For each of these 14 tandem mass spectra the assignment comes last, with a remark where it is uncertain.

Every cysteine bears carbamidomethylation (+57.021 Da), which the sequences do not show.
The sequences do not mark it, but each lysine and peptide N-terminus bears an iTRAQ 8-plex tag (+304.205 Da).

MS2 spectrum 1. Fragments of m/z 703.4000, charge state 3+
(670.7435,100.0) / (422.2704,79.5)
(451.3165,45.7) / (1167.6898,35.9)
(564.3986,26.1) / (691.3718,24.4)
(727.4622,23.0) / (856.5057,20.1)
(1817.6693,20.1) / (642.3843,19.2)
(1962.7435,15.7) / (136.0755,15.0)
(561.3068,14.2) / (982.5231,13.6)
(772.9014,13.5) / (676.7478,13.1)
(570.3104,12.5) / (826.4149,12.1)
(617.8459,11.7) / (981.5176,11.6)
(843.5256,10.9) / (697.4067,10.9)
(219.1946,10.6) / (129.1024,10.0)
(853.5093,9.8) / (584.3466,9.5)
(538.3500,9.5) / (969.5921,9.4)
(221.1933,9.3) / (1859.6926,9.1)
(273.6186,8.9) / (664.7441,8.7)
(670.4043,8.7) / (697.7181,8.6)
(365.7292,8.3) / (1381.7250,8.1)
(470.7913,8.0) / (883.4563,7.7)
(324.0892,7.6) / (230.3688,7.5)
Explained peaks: 670.74 [prec-H3PO4+++] | 422.27 [b5-H3PO4++] | 451.32 [y1] | 1167.69 [y7] | 564.40 [y2] | 691.37 [b9++] | 727.46 [y3] | 856.51 [y4] | 642.38 [b9-H3PO4++] | 136.08 [immonium Y] | 561.31 [b7-H2O++] | 772.90 [b10++] | 570.31 [b7++] | 617.85 [b8-H2O++] | 843.53 [b5-H3PO4] | 584.35 [y7++] | 969.59 [y5] | 365.73 [b4-H3PO4++] | 1381.73 [b9] | 470.79 [b6-H3PO4++]
Possible peptides: {"IRSS(ph)IPTIEYLK": 0.55, "IRS(ph)SIPTIEYLK": 0.45}
The doubt is over which residue is modified.

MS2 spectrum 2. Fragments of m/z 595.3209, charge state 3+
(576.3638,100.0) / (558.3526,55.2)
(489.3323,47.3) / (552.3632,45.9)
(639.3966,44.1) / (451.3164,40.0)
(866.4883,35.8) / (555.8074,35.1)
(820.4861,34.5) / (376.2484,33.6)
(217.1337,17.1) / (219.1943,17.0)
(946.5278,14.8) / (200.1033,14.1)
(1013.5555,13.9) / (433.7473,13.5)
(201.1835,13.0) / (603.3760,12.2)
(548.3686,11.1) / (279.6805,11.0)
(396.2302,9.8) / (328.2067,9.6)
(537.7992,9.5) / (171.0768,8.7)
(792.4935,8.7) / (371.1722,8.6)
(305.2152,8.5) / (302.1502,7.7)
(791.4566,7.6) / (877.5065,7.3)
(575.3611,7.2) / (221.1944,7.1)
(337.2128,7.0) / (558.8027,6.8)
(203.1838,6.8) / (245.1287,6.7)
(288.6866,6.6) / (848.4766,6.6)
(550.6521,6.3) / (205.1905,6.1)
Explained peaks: 576.36 [b3] | 558.35 [b3-H2O] | 489.33 [b2] | 552.36 [y2] | 639.40 [y3] | 451.32 [y1] | 866.49 [y6-H3PO4] | 555.81 [y8-H3PO4++] | 820.49 [b5] | 376.25 [b1] | 217.13 [int PF-CO] | 946.53 [b7-H3PO4] | 1013.56 [y7-H3PO4] | 433.75 [y6-H3PO4++] | 548.37 [a3] | 792.49 [a5] | 305.22 [intact tag] | 302.15 [int PFG] | 877.51 [b6] | 245.13 [int PF]
Possible peptides: {"ALSPFGS(ph)TSTK": 0.80, "ALSPFGST(ph)STK": 0.15}
The doubt is over which residue is modified.

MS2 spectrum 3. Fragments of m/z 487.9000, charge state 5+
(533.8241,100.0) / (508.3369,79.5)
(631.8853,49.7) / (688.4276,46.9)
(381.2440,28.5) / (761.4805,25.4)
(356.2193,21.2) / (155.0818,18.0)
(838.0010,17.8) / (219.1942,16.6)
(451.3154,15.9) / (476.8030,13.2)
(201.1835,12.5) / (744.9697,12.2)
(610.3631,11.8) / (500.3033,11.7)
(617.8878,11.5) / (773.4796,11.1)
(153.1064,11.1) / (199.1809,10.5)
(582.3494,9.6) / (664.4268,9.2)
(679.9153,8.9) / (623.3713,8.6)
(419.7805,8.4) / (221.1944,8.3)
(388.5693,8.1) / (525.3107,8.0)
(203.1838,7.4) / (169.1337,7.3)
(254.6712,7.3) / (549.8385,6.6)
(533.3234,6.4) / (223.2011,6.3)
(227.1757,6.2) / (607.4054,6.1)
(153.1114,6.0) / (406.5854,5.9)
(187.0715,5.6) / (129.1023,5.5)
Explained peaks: 533.82 [b4++] | 508.34 [y2] | 631.89 [b6++] | 688.43 [b7++] | 381.24 [y5++] | 761.48 [y5] | 155.08 [int PG] | 838.00 [b10++] | 451.32 [y1] | 476.80 [b3++] | 744.97 [b8++] | 773.48 [b9++] | 199.18 [int LI-CO] | 582.35 [b5++] | 664.43 [y4] | 679.92 [b7-NH3++] | 623.37 [b6-NH3++] | 419.78 [b2++] | 525.31 [b4-NH3++] | 254.67 [y2++] | 227.18 [int LI] | 607.41 [y3] | 187.07 [int GE]
Possible peptides: {"TKNNPVLIGEPGVGK": 0.99}
Order not shown by the fragments: T1-K2

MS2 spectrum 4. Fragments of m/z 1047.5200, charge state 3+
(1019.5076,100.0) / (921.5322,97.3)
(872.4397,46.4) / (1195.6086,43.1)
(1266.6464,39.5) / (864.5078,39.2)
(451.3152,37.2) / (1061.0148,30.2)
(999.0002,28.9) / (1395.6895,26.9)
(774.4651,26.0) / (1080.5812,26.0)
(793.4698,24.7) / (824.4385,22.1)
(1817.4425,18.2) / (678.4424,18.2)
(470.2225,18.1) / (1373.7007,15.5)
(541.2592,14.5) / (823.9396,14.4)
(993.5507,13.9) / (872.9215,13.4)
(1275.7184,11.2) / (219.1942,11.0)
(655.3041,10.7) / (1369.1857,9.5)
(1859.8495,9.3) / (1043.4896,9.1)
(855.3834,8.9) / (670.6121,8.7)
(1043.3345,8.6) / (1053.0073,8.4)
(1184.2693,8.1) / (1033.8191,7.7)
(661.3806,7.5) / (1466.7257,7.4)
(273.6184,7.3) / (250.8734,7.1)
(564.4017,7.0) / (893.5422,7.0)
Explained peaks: nothing assigned
Possible peptides: no reliable match

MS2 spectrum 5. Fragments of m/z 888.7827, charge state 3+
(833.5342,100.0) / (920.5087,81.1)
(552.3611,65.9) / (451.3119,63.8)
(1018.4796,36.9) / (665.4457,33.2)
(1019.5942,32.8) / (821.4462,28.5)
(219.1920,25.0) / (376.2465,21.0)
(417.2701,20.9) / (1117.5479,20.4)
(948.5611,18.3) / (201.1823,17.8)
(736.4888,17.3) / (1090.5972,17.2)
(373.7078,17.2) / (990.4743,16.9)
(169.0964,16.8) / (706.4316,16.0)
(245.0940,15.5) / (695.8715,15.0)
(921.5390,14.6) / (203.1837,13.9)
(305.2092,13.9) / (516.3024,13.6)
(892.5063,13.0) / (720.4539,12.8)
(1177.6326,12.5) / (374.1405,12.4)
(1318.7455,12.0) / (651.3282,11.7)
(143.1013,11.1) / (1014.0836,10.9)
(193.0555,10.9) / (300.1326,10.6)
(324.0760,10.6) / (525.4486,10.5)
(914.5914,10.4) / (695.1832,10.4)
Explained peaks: 833.53 [y5] | 920.51 [b7-H3PO4] | 552.36 [y2] | 451.31 [y1] | 1018.48 [b7] | 665.45 [y3] | 821.45 [b6-H3PO4] | 376.25 [b1] | 417.27 [y5++] | 1117.55 [b8] | 948.56 [y6] | 736.49 [y4] | 1090.60 [b9-H3PO4] | 169.10 [int PA] | 305.21 [intact tag] | 516.30 [b3-H3PO4] | 1177.63 [y8] | 300.13 [int ANN]
Possible peptides: {"AAS(ph)FTGVVANNANDDPALTK": 0.85, "AASFT(ph)GVVANNANDDPALTK": 0.15}
The doubt is over which residue is modified.
Order not shown by the fragments: A2-V7, A9-A12, N13-D14

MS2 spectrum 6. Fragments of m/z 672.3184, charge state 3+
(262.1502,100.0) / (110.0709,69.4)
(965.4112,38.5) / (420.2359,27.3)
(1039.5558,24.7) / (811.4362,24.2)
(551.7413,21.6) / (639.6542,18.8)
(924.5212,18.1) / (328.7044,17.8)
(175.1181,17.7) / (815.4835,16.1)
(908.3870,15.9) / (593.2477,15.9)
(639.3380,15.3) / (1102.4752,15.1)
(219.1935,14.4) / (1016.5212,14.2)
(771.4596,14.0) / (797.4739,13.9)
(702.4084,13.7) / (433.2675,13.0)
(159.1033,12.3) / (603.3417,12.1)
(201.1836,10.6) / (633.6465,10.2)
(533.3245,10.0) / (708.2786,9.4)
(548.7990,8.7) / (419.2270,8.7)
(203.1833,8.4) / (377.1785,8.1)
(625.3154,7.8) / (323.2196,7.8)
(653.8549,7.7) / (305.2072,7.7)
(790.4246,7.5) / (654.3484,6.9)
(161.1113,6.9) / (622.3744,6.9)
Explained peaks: 262.15 [y2] | 110.07 [immonium H] | 965.41 [y9] | 551.74 [y10++] | 639.65 [prec-H3PO4+++] | 175.12 [y1] | 815.48 [b5-H3PO4] | 908.39 [y8] | 593.25 [y5] | 1102.48 [y10] | 702.41 [b4-H3PO4] | 433.27 [b1] | 603.34 [b3-H3PO4] | 708.28 [y6] | 548.80 [b8-H3PO4++] | 377.18 [y3] | 305.21 [intact tag]
Possible peptides: {"QTS(ph)VLHGSLDESDSR": 0.65, "QT(ph)SVLHGSLDESDSR": 0.30}
The doubt is over which residue is modified.

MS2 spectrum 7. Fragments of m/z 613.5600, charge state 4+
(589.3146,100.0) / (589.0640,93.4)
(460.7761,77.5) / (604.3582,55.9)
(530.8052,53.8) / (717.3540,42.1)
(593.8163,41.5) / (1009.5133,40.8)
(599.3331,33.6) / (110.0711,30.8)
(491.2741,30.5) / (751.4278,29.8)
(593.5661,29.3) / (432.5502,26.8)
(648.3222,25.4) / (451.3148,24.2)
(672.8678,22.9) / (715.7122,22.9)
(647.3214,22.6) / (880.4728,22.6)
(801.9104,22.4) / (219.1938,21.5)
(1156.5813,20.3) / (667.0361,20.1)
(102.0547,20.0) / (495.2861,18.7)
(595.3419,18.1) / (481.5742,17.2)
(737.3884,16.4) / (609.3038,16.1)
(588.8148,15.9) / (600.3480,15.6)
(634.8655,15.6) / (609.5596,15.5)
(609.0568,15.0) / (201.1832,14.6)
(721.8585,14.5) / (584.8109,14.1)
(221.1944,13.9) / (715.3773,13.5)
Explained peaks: 589.31 [prec-H3PO4++++ 13C] | 589.06 [prec-H3PO4++++] | 460.78 [y5++] | 604.36 [b3] | 530.81 [y7-H3PO4++] | 717.35 [b10-H3PO4++] | 1009.51 [b6] | 599.33 [y8-H3PO4++] | 110.07 [immonium H] | 491.27 [b2] | 751.43 [b4] | 432.55 [y8+++] | 648.32 [y8++] | 451.31 [y1] | 672.87 [y9-H3PO4++] | 647.32 [b8++] | 880.47 [b5] | 801.91 [y11-H3PO4++] | 1156.58 [b7] | 102.05 [immonium E] | 495.29 [y6-H3PO4++] | 481.57 [y9+++] | 737.39 [y10-H3PO4++] | 609.30 [prec-NH3++++] | 609.56 [prec-NH3++++ 13C] | 609.06 [prec-H2O++++] | 721.86 [y9++]
Possible peptides: {"EGLFEEFHAS(ph)PSREK": 0.99}
Order not shown by the fragments: E1-G2, A9-S10, P11-E14

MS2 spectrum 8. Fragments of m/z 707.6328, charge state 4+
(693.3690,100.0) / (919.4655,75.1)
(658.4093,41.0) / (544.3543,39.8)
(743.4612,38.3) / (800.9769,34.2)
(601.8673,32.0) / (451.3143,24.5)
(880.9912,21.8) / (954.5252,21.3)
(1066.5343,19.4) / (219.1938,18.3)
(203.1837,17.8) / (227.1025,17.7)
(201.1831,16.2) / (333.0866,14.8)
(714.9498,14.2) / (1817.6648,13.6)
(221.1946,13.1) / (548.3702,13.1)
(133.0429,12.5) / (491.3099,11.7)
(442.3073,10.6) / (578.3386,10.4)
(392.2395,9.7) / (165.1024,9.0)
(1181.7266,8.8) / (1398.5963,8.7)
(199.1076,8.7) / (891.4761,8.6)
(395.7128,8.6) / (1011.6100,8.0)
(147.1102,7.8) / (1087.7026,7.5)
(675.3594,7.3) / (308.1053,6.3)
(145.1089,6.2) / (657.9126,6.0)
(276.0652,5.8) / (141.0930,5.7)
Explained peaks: 693.37 [b4] | 919.47 [b6] | 658.41 [y6++] | 544.35 [y4++] | 743.46 [y8++] | 800.98 [y9++] | 601.87 [y5++] | 451.31 [y1] | 880.99 [y10++] | 954.53 [y11++] | 1066.53 [b7] | 227.10 [int PE] | 333.09 [int CDG] | 714.95 [y7++] | 133.04 [immonium C(cam)] | 491.31 [b2] | 442.31 [y2++] | 578.34 [b3] | 392.24 [b1] | 1398.60 [b10] | 199.11 [int PE-CO] | 891.48 [a6] | 1087.70 [y4] | 675.36 [b4-H2O] | 308.11 [int FC] | 276.07 [int CD]
Possible peptides: {"SVSDPEFCDGLIDGFKK isolated at M+1": 0.99}
Order not shown by the fragments: P5-E6, G14-F15

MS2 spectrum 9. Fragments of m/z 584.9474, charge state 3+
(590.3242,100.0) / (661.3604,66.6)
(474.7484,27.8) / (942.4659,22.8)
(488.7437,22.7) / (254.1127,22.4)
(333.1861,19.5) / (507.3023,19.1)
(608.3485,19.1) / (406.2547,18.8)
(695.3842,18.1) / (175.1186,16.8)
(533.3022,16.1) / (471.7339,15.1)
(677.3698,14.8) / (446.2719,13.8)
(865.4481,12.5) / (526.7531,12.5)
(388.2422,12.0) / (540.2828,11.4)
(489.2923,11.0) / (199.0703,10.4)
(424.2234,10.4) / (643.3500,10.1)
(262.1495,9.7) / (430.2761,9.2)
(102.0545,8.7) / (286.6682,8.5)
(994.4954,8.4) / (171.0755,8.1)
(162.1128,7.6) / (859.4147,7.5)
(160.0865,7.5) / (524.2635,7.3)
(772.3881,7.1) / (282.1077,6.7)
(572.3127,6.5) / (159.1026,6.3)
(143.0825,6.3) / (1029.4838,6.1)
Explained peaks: 590.32 [y6] | 661.36 [y7] | 333.19 [y3] | 507.30 [b2] | 608.35 [b3] | 406.25 [b1] | 695.38 [b4] | 175.12 [y1] | 533.30 [y5] | 677.37 [b4-H2O] | 446.27 [y4] | 865.45 [b6-H3PO4] | 489.29 [b2-H2O] | 643.35 [y7-H2O] | 262.15 [y2] | 102.05 [immonium E] | 994.50 [b7-H3PO4] | 859.41 [y9-H3PO4] | 524.26 [y11-H3PO4++] | 772.39 [y8-H2O] | 572.31 [y6-H2O]
Possible peptides: {"TTTSTS(ph)EAGSLASR": 0.90, "TTTST(ph)SEAGSLASR": 0.05}
The doubt is over which residue is modified.
Order not shown by the fragments: T5-E7

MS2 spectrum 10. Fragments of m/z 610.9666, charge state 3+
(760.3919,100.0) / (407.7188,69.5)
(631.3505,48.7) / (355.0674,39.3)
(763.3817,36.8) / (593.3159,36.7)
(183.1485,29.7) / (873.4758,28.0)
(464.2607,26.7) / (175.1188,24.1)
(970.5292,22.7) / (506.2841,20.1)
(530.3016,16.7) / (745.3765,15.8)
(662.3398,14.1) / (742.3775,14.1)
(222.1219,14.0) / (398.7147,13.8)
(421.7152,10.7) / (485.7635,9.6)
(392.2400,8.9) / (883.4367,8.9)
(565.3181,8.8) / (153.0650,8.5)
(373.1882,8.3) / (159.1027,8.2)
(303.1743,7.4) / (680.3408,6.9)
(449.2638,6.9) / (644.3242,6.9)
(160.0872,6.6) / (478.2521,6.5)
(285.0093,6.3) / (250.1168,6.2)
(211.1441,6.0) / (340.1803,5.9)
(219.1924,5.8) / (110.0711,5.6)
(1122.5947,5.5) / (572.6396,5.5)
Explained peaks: 760.39 [y6] | 631.35 [y5] | 763.38 [b6-H3PO4] | 593.32 [b4] | 183.15 [int PI-CO] | 873.48 [y7] | 175.12 [y1] | 970.53 [y8] | 506.28 [b3] | 530.30 [y4] | 662.34 [b5-H2O] | 742.38 [y6-H2O] | 485.76 [y8++] | 392.24 [b1] | 565.32 [a4] | 303.17 [y2] | 680.34 [b5] | 449.26 [b2] | 211.14 [int PI] | 340.18 [int PIE]
Possible peptides: {"SGGSST(ph)PIETNLQR": 0.90, "SGGSS(ph)TPIETNLQR": 0.10}
The doubt is over which residue is modified.
Order not shown by the fragments: N11-L12

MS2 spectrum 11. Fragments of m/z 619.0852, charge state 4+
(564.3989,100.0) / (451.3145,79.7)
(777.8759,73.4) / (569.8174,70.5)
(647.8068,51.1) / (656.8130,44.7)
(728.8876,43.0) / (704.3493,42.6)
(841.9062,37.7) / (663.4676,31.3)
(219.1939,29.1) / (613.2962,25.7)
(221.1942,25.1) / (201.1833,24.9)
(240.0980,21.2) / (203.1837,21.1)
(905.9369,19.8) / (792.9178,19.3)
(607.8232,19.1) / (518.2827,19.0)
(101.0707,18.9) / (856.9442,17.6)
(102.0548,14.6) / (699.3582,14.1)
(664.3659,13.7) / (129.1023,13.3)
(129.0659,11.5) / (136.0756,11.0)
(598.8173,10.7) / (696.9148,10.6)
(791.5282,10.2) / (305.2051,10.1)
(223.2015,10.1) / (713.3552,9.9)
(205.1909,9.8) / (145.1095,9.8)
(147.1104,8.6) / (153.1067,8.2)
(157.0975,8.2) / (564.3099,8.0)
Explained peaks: 564.40 [y2] | 451.31 [y1] | 777.88 [b12++] | 647.81 [b10-H2O++] | 656.81 [b10++] | 728.89 [b12-H3PO4++] | 704.35 [b11-H2O++] | 841.91 [b13++] | 663.47 [y3] | 613.30 [b9++] | 905.94 [b14++] | 792.92 [b13-H3PO4++] | 607.82 [b10-H3PO4++] | 518.28 [b3-H3PO4] | 101.07 [immonium Q] | 856.94 [b14-H3PO4++] | 102.05 [immonium E] | 664.37 [b11-H3PO4++] | 129.10 [int GV-CO] | 791.53 [y4] | 713.36 [b11++] | 157.10 [int GV] | 564.31 [b9-H3PO4++]
Possible peptides: {"SGS(ph)PAREGVSIEQQVLK": 0.70, "S(ph)GSPAREGVSIEQQVLK": 0.30}
The doubt is over which residue is modified.

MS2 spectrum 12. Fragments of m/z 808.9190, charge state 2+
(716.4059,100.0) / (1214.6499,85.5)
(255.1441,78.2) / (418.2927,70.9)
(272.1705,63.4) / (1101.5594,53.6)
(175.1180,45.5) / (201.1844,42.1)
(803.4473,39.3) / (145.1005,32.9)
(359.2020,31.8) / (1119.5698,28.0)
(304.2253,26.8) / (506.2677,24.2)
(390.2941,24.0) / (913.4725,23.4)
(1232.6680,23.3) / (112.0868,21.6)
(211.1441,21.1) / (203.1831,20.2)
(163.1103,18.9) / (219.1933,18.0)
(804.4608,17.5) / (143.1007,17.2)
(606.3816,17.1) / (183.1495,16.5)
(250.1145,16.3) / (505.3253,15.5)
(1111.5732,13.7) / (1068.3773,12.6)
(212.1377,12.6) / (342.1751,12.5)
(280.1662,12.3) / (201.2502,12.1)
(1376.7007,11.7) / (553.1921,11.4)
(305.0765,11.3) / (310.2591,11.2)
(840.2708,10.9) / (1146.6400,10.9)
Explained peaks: 716.41 [y6] | 255.14 [y2-NH3] | 418.29 [b1] | 272.17 [y2] | 1101.56 [y10-H3PO4] | 175.12 [y1] | 803.45 [b5-H3PO4] | 359.20 [y3] | 506.27 [y4] | 390.29 [a1] | 112.09 [immonium R-NH3] | 211.14 [int PI] | 804.46 [b5-H3PO4 13C] | 606.38 [b3] | 183.15 [int PI-CO] | 505.33 [b2] | 1111.57 [b7] | 342.18 [y3-NH3]
Possible peptides: {"LSTQS(ph)PIFSPR": 0.99}
Order not shown by the fragments: Q4-S5, P6-I7

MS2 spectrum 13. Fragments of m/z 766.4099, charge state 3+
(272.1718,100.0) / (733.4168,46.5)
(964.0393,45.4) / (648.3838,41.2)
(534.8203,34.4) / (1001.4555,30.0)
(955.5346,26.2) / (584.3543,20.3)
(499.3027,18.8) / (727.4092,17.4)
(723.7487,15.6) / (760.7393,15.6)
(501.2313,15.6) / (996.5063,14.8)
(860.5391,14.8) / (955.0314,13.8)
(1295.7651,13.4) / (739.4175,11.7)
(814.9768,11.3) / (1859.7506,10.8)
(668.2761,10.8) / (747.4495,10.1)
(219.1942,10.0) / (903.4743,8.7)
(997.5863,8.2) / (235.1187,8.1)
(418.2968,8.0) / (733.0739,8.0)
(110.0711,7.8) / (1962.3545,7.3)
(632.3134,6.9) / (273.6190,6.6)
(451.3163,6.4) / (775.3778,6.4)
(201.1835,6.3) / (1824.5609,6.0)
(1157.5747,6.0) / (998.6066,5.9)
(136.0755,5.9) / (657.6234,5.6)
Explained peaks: nothing assigned
Possible peptides: no reliable match

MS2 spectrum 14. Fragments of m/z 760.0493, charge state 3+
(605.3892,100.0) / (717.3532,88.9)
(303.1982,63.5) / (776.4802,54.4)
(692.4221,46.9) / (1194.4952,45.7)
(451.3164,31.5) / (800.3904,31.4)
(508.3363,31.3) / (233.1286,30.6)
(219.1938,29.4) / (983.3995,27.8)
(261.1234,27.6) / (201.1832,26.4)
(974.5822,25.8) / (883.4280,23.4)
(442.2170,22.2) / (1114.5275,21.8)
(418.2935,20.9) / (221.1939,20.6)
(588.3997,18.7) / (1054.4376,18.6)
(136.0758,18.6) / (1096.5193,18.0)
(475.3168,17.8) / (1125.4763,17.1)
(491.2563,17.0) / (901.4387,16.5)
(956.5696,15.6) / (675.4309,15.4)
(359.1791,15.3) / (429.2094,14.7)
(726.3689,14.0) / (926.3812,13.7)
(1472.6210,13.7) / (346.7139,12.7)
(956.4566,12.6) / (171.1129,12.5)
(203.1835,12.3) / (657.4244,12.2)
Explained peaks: 717.35 [y6] | 776.48 [b5] | 800.39 [y7-H3PO4] | 974.58 [b7] | 418.29 [b1] | 588.40 [b3] | 475.32 [b2] | 491.26 [y4] | 901.44 [y8-H3PO4] | 956.57 [b7-H2O] | 675.43 [b4] | 359.18 [y6++] | 657.42 [b4-H2O]
Possible peptides: {"IGISTPTFSATT(ph)PESTQR": 0.95}
Order not shown by the fragments: P6-T7, F8-T12, P13-E14, S15-R18

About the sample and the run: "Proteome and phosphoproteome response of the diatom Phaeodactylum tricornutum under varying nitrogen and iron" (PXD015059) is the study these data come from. Source organism: Phaeodactylum tricornutum. Spectra were acquired on LTQ Orbitrap Velos.